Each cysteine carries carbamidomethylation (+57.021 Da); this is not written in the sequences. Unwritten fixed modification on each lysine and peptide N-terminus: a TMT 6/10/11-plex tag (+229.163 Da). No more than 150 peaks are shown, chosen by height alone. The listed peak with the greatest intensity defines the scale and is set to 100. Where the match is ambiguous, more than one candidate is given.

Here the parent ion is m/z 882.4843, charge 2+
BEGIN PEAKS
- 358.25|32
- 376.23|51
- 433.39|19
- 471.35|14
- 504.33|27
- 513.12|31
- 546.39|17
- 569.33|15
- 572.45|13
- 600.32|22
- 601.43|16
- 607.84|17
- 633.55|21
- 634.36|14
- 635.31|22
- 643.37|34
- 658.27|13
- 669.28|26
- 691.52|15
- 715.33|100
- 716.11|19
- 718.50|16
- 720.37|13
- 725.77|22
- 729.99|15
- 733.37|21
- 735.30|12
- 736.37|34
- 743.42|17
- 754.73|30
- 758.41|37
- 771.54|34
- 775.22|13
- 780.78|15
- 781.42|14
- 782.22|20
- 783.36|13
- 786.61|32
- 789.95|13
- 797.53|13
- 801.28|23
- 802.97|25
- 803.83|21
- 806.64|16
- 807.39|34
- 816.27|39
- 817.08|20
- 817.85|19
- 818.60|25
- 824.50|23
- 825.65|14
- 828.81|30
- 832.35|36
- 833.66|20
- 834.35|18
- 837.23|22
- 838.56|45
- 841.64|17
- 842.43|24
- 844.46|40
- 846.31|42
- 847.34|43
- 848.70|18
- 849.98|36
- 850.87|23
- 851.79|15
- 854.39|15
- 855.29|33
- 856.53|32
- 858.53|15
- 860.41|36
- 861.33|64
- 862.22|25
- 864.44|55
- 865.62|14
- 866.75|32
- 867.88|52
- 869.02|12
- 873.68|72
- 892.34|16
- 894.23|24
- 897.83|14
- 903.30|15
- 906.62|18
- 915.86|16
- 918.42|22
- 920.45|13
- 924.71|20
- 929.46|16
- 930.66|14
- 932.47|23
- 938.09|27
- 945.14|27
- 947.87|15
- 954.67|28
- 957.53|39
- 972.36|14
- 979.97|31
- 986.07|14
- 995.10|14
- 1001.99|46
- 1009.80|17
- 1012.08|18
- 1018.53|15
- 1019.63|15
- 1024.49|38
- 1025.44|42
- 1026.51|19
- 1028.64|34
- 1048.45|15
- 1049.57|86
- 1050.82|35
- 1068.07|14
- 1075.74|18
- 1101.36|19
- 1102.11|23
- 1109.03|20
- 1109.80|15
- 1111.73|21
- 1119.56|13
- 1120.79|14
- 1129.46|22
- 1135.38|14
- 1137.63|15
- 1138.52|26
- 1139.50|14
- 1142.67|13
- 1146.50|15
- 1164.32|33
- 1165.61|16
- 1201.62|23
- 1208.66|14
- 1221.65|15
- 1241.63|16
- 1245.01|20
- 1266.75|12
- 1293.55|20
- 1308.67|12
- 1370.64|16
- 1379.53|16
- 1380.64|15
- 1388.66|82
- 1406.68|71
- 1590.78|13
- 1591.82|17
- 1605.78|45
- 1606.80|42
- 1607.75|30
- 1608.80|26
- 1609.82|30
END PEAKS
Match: QLEDELATMQK (99%)
Formula: C70[13C]8H132N16[15N]2O25S | Mass error: -0.0 ppm | Explained intensity: 22% | Backbone bonds with an ion: 10 of 10 | Protein's organism: Mus musculus | Stretches of unproven order: none
Ions assigned: 358.25 -> b1; 376.23 -> y1; 471.35 -> b2; 504.33 -> y2; 600.32 -> b3; 635.31 -> y3; 715.33 -> b4; 736.37 -> y4; 807.39 -> y5; 844.46 -> b5; 873.68 -> p-18(2+); 920.45 -> y6; 957.53 -> b6; 1028.64 -> b7; 1049.57 -> y7; 1293.55 -> y9; 1370.64 -> b10-18; 1388.66 -> b10; 1406.68 -> y10

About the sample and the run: Sample species: Mus musculus. The digest was prepared with trypsin. Mass spectrometer: Orbitrap Fusion Lumos. Fragmentation method: CID. Low-resolution MS/MS; allow 0.5 m/z on fragment masses.